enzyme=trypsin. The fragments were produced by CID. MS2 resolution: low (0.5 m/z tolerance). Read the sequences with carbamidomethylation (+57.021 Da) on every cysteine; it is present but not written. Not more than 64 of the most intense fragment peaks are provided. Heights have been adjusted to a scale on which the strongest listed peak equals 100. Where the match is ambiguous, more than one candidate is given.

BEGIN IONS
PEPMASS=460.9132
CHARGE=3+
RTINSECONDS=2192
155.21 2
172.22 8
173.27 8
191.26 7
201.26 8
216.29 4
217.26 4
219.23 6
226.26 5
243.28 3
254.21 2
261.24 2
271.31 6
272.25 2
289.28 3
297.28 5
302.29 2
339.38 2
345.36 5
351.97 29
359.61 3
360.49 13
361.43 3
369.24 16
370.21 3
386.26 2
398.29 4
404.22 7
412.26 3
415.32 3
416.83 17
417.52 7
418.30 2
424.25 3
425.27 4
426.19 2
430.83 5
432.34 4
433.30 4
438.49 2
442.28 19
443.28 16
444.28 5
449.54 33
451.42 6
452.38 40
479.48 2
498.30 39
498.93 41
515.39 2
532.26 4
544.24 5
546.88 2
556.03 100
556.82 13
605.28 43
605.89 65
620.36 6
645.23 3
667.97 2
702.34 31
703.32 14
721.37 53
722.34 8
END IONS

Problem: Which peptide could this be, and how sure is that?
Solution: GNVDYLGYVRPK
Certainty: firm, 99%

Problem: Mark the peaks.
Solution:
556.03  y9^2
605.28  y10^2
498.30  y8^2
416.83  y7^2
369.24  b4-17
360.49  y6^2 or b7^2
172.22  b2
271.31  b3
243.28  a3
370.21  b4-17 13C
386.26  b4

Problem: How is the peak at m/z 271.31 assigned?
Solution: It is b3 at m/z 271.31: the first 3 residues (GNV), charge 1+.

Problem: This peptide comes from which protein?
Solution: EndoU domain-containing protein (CHLRE_14g631900v5, A8IUR4), residues 182 to 193.